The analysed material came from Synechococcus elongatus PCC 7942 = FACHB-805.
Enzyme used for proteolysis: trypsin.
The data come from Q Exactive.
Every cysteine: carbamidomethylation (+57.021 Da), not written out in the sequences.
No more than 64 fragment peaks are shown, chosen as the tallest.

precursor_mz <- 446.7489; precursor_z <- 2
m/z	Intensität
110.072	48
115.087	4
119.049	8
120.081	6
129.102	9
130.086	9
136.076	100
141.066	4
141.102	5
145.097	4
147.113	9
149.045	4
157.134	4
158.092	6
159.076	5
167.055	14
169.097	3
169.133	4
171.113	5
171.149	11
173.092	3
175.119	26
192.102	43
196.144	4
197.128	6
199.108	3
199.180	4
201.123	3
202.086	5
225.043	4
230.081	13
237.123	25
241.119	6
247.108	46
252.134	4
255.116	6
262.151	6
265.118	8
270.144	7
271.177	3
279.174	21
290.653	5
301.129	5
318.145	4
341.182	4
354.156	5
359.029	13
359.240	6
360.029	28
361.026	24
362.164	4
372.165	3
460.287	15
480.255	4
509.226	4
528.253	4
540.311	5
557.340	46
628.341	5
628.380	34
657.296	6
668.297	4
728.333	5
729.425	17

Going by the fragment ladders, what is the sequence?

The precursor at m/z 446.7489, charge 2+, has a neutral mass of 891.483 Da.

y ions in order from the C-terminus, measured from water plus a proton (19.018):
y1 175.119: +156.101 = R
y3 359.240: +184.121 = maybe A + L/I; order not shown
y4 460.287: +101.047 = T
y5 557.340: +97.053 = P
y6 628.380: +71.040 = A
y7 729.425: +101.045 = T
Step from the final y ion to the whole peptide (MH+): 163.07 = Y

Partial sequence: YTAPT(184.121 Da)R.

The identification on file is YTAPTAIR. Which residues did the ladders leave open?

- AI: calculated 184.121, observed 184.121
The whole peptide comes to 891.481 Da, against 891.483 measured.

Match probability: 0.99
Matched peaks: imm Y at 136.076, internal AP-CO at 141.102, internal TA-CO at 145.097, y1-NH3 at 158.092, internal AP at 169.097, internal PT-CO at 171.113, internal TA at 173.092, y1 at 175.119, internal PT at 199.108, a2 at 237.123, b2-H2O at 247.108, internal TAP-H2O at 252.134, b2 at 265.118, internal TAP at 270.144, y2-NH3 at 271.177, y5^2 at 279.174, b3-H2O at 318.145, internal APTA at 341.182, y3 at 359.240, y4 at 460.287, y5-NH3 at 540.311, y5 at 557.340, y6 at 628.380, y7 at 729.425